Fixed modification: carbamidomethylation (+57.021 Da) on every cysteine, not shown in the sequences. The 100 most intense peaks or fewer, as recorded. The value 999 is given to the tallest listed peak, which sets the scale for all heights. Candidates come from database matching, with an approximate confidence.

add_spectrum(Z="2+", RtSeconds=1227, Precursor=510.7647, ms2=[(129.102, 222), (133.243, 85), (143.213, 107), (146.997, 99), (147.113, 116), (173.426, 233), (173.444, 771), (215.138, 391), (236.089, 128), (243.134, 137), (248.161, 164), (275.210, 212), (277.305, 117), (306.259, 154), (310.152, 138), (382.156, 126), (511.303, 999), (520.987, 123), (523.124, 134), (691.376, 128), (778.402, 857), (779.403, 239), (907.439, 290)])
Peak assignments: y7 = 778.40; a2 = 215.14; y8 = 907.44; y7 isotope = 779.40; y1-H2O = 129.10; y2 = 275.21; b2 = 243.13; y6 = 691.38; y1 = 147.11
Plausible peptides:
#1 LESSEAEKK	0.98
Calculated monoisotopic mass: 1019.5135 Da
Precursor mass error: +1.3 ppm
Intensity explained: 43%
Bond coverage: 5 of 8
Protein: Ankycorbin (Rai14, Q9EP71)
Species: Mus musculus
Order not fixed by the main ion series: S4-E7

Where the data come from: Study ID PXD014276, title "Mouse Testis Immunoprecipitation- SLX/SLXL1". Derived from Mus musculus. Testis lysate IP with SLX/SLXL1 antibody on protein A Dynabeads, on-bead trypsin digestion, C18 desalting, nano LC (C18 50 cm, 180 min gradient), Orbitrap Fusion, data-dependent CID. Sample details: material: testis lysate; treatment: SLX/SLXL1 antibody immunoprecipitation. The protein sample was treated with trypsin for digestion. Fragmentation used: HCD.